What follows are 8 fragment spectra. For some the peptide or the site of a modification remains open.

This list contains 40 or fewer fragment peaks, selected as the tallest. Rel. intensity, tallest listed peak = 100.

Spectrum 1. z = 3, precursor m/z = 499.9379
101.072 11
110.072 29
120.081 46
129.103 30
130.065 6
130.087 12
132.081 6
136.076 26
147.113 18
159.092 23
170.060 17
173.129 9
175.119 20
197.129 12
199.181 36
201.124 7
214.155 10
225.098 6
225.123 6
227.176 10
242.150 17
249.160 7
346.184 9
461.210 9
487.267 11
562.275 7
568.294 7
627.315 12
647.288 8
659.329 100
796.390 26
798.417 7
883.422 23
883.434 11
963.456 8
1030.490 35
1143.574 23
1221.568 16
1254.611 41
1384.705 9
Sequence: ILQLFSHPNIC(+57.02)R [0.99]
Matched peaks: 659.329 = y5; 120.081 = immonium F; 1254.611 = y10-NH3; 199.181 = a2; 1030.490 = y8; 110.072 = immonium H; 796.390 = y6; 883.422 = y7; 1143.574 = y9; 175.119 = y1; 242.150 = internal-LQ; 627.315 = y10-H2O(2+); 101.072 = immonium Q; 227.176 = b2; 214.155 = internal-LQ-CO; 1384.705 = y11; 562.275 = y4; 225.098 = internal-SH

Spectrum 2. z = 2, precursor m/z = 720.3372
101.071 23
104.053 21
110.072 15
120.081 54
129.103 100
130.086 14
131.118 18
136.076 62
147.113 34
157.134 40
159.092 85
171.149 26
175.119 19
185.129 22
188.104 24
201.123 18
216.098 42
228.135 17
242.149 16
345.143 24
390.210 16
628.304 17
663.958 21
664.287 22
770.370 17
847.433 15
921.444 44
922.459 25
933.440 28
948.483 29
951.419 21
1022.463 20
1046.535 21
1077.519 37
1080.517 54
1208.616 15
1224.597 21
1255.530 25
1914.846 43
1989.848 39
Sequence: ALSSC(+57.02)PFENTWK [0.90]
Matched peaks: 129.103 = y1-H2O; 159.092 = immonium W; 120.081 = immonium F; 921.444 = y7; 157.134 = a2; 147.113 = y1; 1255.530 = y10; 345.143 = internal-ENT; 185.129 = b2; 130.086 = y1-NH3

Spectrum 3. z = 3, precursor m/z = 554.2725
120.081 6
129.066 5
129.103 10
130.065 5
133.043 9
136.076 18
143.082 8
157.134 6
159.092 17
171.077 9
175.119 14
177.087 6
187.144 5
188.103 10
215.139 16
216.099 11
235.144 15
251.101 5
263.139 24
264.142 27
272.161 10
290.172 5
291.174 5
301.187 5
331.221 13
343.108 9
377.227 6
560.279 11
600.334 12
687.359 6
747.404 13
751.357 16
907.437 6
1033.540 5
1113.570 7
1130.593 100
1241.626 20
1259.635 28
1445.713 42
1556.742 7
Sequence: NTWEPSSTAQLDRR [0.90]
Matched peaks: 1130.593 = y10; 1445.713 = y12; 1259.635 = y11; 1241.626 = y11-H2O; 159.092 = immonium W; 175.119 = y1; 331.221 = y2; 216.099 = b2; 188.103 = a2; 1113.570 = y10-NH3; 1033.540 = y9

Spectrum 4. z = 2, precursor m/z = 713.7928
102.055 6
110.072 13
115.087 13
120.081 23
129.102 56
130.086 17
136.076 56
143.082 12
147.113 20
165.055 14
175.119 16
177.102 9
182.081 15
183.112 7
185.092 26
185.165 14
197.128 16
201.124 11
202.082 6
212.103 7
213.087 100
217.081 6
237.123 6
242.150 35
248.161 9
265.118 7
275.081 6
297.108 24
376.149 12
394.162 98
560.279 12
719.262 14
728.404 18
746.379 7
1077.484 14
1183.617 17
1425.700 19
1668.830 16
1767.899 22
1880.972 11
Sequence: LSENC(+57.02)DLSNPDY [0.90]
Matched peaks: 394.162 = y3; 136.076 = immonium Y; 297.108 = y2; 182.081 = y1; 719.262 = b6; 376.149 = y3-H2O; 201.124 = b2; 183.112 = b2-H2O; 102.055 = immonium E

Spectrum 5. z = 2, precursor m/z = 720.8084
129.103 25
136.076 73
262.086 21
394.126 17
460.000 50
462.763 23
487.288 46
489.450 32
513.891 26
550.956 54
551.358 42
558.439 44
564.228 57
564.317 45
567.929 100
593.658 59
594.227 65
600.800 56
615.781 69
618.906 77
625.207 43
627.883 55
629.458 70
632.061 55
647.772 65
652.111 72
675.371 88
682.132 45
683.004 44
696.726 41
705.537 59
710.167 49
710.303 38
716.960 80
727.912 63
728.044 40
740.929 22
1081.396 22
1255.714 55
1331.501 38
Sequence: YDDEESSQPAATK [0.60]; or another sequence or form [0.40]
Matched peaks: 136.076 = immonium Y; 487.288 = y5; 129.103 = y1-H2O; 394.126 = b3

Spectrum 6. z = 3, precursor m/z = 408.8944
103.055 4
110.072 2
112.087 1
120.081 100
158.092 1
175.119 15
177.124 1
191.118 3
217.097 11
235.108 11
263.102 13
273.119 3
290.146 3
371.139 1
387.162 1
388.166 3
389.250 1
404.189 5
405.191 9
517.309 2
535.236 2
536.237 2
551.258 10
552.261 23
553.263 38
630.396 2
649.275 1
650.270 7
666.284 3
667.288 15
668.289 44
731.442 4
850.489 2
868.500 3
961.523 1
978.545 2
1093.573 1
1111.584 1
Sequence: LDQHTLQTLR [0.90]
Matched peaks: 175.119 = y1; 731.442 = y6; 868.500 = y7; 850.489 = y7-H2O; 110.072 = immonium H; 517.309 = y4; 978.545 = y8-H2O; 630.396 = y5; 158.092 = y1-NH3; 389.250 = y3; 1111.584 = y9; 112.087 = immonium R-NH3; 1093.573 = y9-H2O

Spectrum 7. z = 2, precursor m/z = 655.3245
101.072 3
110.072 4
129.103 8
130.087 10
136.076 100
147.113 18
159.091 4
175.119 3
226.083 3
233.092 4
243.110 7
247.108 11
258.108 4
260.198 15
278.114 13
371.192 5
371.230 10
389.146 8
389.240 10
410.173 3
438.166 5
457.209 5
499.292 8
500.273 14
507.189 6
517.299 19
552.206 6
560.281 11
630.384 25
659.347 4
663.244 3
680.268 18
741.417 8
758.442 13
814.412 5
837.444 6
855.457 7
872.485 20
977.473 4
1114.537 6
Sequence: (-17.03)-QYYNQIQELK [0.99]
Matched peaks: 136.076 = immonium Y; 630.384 = y5; 872.485 = y7; 517.299 = y4; 147.113 = y1; 680.268 = b5; 260.198 = y2; 500.273 = y4-NH3; 278.114 = internal-YN; 758.442 = y6; 247.108 = a2; 371.230 = y3-H2O; 130.087 = y1-NH3; 389.240 = y3; 741.417 = y6-NH3; 129.103 = y1-H2O; 499.292 = y4-H2O; 243.110 = internal-NQ; 855.457 = y7-NH3; 552.206 = b4; 438.166 = b3; 371.192 = internal-IQE; 258.108 = internal-QE; 101.072 = immonium Q; 663.244 = b5-NH3; 410.173 = a3

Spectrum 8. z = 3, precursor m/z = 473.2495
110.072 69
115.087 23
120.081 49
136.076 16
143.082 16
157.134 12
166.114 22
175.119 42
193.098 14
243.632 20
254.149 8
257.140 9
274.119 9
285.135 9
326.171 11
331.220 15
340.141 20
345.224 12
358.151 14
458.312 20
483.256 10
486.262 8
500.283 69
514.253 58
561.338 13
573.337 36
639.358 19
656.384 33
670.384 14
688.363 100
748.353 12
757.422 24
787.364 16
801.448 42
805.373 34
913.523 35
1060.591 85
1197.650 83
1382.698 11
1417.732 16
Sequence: GYHFSGIPLDRR [0.99]
Matched peaks: 1060.591 = y9; 1197.650 = y10; 110.072 = immonium H; 120.081 = immonium F; 175.119 = y1; 913.523 = y8; 656.384 = y5; 166.114 = y2(2+); 340.141 = b3-H2O; 639.358 = y5-NH3; 136.076 = immonium Y; 1417.732 = parent; 331.220 = y2; 358.151 = b3; 193.098 = a2; 326.171 = internal-PLD; 285.135 = internal-HF; 257.140 = internal-HF-CO

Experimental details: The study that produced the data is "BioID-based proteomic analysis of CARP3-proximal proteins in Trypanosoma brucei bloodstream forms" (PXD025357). The sample material stems from Trypanosoma brucei. Proteolytic enzyme: trypsin. Mass spectrometer used: Q Exactive. Charge deconvolution was applied to those fragments whose charge was readable.